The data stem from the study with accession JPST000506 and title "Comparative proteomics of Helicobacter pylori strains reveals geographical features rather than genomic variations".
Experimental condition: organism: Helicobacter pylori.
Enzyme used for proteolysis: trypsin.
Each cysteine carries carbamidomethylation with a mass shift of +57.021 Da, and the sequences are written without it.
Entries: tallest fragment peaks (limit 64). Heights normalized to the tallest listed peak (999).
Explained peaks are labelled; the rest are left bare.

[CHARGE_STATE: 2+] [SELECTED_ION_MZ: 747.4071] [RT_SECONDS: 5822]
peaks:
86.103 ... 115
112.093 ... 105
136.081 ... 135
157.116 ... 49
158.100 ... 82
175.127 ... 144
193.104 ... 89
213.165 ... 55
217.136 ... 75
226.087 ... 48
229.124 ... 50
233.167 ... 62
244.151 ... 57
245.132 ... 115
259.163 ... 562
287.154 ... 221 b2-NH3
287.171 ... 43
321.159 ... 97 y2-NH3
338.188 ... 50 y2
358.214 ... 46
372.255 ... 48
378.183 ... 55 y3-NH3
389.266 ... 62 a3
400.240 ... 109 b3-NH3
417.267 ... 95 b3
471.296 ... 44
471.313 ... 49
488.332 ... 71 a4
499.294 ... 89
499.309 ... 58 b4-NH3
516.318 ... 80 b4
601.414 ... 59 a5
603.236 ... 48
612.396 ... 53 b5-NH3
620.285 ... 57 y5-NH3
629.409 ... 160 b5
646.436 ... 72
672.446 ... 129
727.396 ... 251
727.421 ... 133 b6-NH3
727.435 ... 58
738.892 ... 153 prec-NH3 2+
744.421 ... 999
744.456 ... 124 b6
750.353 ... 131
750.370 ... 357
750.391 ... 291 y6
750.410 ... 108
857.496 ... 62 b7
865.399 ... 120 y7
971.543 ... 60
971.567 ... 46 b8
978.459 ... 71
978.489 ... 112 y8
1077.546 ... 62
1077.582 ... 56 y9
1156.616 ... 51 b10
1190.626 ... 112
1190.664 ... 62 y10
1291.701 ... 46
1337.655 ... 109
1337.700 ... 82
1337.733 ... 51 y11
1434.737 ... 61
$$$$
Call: RFLVLDLNQGYR
ID confidence: 99%
Mods: none | Theoretical neutral mass: 1492.8150 Da | Mass error: -10.3 ppm | Measured neutral mass: 1492.800 Da